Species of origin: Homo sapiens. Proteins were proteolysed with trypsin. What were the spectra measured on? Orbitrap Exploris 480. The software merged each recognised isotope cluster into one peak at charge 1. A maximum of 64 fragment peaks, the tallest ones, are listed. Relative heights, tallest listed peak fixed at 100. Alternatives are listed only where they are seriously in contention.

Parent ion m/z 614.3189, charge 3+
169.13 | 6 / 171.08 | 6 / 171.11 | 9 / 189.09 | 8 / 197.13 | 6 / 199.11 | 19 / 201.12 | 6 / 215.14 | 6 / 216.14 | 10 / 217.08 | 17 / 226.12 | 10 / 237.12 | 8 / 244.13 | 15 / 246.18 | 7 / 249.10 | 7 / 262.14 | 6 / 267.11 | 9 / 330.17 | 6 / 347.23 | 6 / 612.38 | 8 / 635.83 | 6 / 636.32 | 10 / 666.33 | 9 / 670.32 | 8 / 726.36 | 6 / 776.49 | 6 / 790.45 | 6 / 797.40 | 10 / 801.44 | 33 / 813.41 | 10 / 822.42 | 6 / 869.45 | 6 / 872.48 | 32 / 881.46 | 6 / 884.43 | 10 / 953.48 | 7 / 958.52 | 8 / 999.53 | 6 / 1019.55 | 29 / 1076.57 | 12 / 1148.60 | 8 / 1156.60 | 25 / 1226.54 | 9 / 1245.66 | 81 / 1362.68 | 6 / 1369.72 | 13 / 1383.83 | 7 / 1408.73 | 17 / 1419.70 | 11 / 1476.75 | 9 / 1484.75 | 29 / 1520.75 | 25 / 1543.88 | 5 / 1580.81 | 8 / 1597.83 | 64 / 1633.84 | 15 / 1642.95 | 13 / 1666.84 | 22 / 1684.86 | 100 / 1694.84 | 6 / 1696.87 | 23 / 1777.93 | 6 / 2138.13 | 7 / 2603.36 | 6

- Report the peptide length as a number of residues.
  Its length is 16 residues.

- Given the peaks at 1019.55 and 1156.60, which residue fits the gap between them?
  The spacing comes out at 137.05. That corresponds to histidine (H), residue mass 137.06.

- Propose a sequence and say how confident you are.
  [+57.0215]-VSLDVNHFAPDELTVK
Chance of being right: 0.85

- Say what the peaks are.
  197.13 [internal-LT-H2O]; 201.12 [internal-SL]; 215.14 [internal-LT]; 216.14 [a2]; 226.12 [b2-H2O]; 244.13 [b2]; 246.18 [y2]; 347.23 [y3]; 635.83 [y11++]; 801.44 [y7]; 822.42 [b7]; 872.48 [y8]; 1019.55 [y9]; 1156.60 [y10]; 1369.72 [y12]; 1484.75 [y13]; 1580.81 [y14-NH3]; 1597.83 [y14]; 1666.84 [y15-H2O]; 1684.86 [y15]; 1694.84 [b15]